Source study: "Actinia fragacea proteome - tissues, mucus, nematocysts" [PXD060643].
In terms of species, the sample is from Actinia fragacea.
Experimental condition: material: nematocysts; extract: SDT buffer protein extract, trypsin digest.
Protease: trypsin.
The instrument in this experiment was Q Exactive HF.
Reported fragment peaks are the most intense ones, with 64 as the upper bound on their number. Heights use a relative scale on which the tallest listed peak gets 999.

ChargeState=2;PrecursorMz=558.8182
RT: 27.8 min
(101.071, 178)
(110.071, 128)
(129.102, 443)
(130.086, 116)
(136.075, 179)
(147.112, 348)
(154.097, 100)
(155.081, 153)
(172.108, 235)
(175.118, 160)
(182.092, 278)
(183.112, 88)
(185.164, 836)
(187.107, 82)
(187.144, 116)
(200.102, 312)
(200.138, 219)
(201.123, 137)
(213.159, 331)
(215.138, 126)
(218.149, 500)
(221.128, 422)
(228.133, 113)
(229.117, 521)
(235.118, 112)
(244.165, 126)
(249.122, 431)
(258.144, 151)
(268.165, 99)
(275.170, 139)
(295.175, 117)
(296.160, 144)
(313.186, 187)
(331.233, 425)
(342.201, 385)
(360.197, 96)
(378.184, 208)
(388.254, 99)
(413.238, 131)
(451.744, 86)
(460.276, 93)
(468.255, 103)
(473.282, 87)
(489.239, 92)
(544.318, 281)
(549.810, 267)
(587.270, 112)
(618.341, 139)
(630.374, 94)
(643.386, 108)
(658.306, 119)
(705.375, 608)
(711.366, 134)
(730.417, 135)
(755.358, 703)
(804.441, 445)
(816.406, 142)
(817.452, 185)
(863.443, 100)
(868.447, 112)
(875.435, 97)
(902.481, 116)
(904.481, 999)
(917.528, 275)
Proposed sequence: QAIVSTELQK, probability 99%
Modifications: none | Formula: C48H85N13O17 | Mass error: +2.9 ppm | Cleavages seen: 7 of 9 | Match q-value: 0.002 | From protein: Echinoderm microtubule-associated protein-like 6 (LOC116305603, A0A6P8IWD2) | Precursor neutral mass: 1115.622 Da | Residues whose order the peaks leave open: Q1-A2, T6-E7
Fragment matches: [(147.11, "y1"), (275.17, "y2"), (388.25, "y3"), (618.34, "y5"), (705.38, "y6"), (804.44, "y7"), (917.53, "y8"), (200.10, "b2"), (313.19, "b3"), (129.10, "y1-H2O"), (130.09, "y1-NH3"), (258.14, "y2-NH3"), (182.09, "b2-H2O"), (295.18, "b3-H2O"), (296.16, "b3-NH3"), (711.37, "b7-H2O"), (101.07, "a1"), (172.11, "a2"), (549.81, "precursor-H2O++")]